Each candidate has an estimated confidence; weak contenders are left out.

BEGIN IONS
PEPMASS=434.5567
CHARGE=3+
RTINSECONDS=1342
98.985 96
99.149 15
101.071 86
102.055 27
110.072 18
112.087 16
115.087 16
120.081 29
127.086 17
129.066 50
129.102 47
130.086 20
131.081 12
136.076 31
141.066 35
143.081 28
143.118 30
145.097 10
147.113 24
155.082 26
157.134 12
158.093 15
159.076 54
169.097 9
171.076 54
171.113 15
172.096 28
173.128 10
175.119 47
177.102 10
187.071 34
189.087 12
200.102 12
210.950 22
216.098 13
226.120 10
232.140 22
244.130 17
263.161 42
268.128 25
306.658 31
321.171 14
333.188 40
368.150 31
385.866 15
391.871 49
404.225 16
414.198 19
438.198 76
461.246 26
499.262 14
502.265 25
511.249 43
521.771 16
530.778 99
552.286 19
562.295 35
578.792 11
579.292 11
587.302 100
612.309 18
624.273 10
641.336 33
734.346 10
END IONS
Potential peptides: {"GAP[Oxidation]GLRGDTGATGR": "75%", "anything else": "25%"}
Observed mass: 1300.648 Da
Annotation:
ion	m/z
y1	175.119
y2	232.140
y3	333.188
y4	404.225
y5	461.246
y6	562.295
y8	734.346
y10++	502.265
y11++	530.778
y12++	587.302
y12+++	391.871
b2	129.066
y1-NH3	158.093
y11-H2O++	521.771
y12-NH3++	578.792
a2	101.071
int P[Oxidation]GLRGD	612.309
R-NH3 immonium	112.087
y12-NH3++ iso1	579.292

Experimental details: Proteins were subjected to digestion with trypsin. Dissociation method: HCD.